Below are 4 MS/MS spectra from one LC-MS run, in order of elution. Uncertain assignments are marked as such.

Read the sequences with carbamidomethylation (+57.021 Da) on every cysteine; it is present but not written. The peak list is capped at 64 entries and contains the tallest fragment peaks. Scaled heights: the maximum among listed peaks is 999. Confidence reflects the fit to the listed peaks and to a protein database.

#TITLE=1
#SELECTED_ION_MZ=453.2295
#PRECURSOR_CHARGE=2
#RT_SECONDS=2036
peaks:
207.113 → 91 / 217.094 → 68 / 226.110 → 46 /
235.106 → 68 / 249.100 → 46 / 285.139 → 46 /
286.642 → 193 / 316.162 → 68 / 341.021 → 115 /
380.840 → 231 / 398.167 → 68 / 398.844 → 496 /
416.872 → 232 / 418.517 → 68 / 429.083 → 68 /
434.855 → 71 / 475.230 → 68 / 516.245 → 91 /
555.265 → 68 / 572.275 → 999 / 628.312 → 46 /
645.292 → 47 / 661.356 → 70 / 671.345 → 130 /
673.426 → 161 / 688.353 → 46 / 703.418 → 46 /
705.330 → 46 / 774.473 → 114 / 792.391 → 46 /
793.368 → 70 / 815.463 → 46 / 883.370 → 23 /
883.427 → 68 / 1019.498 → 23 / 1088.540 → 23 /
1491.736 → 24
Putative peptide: FSVPGGGER
Confidence in the match: 0.65
Could also be: n/a
Peak annotations: y6 (572.275), y6++ (286.642), y7 (671.345), a2 (207.113), b2-H2O (217.094), b2 (235.106), b3-H2O (316.162), internal-PGGGE (398.167), y5 (475.230)

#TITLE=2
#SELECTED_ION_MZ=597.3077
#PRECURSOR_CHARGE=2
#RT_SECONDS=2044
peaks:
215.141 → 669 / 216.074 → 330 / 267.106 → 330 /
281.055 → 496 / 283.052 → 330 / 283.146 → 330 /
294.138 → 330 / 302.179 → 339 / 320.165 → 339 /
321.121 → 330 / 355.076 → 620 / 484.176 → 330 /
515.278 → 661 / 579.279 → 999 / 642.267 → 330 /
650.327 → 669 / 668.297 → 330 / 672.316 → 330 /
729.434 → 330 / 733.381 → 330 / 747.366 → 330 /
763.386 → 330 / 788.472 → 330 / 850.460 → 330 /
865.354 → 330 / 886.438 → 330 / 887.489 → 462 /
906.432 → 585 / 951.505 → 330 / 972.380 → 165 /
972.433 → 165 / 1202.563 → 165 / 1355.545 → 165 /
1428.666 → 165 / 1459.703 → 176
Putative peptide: unassigned

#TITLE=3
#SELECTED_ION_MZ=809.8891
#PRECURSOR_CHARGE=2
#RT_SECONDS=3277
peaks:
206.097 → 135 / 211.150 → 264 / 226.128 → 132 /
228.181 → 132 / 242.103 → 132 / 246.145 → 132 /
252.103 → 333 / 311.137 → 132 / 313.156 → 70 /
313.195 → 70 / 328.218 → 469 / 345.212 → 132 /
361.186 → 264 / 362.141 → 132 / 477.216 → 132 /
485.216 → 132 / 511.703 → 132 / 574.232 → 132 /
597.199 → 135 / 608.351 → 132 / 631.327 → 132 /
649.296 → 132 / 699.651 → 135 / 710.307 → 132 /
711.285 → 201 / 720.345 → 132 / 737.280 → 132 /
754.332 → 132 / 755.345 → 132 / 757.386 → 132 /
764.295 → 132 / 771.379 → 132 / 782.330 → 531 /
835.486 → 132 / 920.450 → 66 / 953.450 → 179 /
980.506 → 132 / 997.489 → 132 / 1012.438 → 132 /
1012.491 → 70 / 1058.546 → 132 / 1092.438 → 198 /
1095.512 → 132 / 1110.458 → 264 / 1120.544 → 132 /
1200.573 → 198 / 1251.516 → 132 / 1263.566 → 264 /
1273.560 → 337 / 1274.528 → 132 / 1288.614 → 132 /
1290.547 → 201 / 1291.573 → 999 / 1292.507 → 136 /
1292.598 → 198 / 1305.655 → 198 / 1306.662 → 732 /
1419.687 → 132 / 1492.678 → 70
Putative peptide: unknown

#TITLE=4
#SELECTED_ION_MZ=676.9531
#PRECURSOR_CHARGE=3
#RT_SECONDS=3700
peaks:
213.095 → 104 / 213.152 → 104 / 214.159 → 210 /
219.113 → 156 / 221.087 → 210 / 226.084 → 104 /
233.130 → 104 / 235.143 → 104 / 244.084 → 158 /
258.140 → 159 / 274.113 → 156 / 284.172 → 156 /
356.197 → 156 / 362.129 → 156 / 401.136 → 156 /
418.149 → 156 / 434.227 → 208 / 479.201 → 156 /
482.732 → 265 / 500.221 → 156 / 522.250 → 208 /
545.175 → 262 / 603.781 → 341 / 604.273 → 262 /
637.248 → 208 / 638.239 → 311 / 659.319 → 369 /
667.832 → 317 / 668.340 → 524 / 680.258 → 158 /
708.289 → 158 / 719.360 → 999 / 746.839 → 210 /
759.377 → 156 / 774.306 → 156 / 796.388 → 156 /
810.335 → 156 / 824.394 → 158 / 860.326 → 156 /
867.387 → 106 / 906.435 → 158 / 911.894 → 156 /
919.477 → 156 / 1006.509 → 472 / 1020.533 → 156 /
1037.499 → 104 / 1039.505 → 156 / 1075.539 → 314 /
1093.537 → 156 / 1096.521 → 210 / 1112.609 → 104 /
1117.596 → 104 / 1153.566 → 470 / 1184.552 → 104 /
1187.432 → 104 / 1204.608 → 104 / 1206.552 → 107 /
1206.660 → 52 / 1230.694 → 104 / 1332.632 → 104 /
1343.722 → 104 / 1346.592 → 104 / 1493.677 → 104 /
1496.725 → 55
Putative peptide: not identified

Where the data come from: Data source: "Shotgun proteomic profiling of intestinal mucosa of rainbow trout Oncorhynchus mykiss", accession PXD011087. Sample from Oncorhynchus mykiss. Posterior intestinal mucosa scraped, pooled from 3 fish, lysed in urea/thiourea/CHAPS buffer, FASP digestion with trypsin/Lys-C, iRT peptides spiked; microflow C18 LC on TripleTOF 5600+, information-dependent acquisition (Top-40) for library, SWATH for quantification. Experimental condition: material: posterior intestinal mucosa; treatment: mock exposure (sterile tryptic soya broth); time: 3 days post exposure; extract: FASP tryptic digest. The protease here was trypsin. Acquisition was done on TripleTOF 5600.